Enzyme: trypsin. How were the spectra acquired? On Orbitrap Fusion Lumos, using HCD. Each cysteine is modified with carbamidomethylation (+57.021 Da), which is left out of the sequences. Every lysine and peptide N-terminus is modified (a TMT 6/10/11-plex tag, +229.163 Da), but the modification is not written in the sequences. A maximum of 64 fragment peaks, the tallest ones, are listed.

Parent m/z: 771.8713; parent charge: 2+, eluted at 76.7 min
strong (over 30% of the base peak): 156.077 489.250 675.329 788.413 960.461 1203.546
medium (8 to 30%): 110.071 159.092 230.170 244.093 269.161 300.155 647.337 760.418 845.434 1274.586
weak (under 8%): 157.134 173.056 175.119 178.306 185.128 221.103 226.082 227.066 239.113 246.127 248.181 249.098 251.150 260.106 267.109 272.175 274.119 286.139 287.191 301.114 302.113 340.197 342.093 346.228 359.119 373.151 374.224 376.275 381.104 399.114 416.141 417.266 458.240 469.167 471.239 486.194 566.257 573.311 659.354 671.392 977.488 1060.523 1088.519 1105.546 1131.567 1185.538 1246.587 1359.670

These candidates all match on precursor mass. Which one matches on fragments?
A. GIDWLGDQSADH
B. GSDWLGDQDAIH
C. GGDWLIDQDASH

B; GSDWLGDQDAIH. Counting the matched b and y ions gives 2 for A, 13 for B and 2 for C.

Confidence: 0.99
Fragment annotation: y1 +H (156.077), y2 +I (269.161), y3 +A (340.197), b1 +G (287.191), b2 +S (374.224), b3 +D (489.250), b4 +W (675.329), b5 +L (788.413), b6 +G (845.434), b7 +D (960.461), b8 +Q (1088.519), b9 +D (1203.546), b10 +A (1274.586), y2-H2O (251.150), y5-NH3 (566.257), b3-H2O (471.239), b9-H2O (1185.538), a2 (346.228), a4 (647.337), a5 (760.418), a8 (1060.523), a10 (1246.587), AI-CO internal (157.134), GD internal (173.056), AI internal (185.128), DQ internal (244.093), DW-CO internal (274.119), LGD internal (286.139), DAI internal (300.155), GDQ internal (301.114), DW internal (302.113), DQD internal (359.119), GDQD internal (416.141), immonium H (110.071), immonium W (159.092), intact tag (230.170)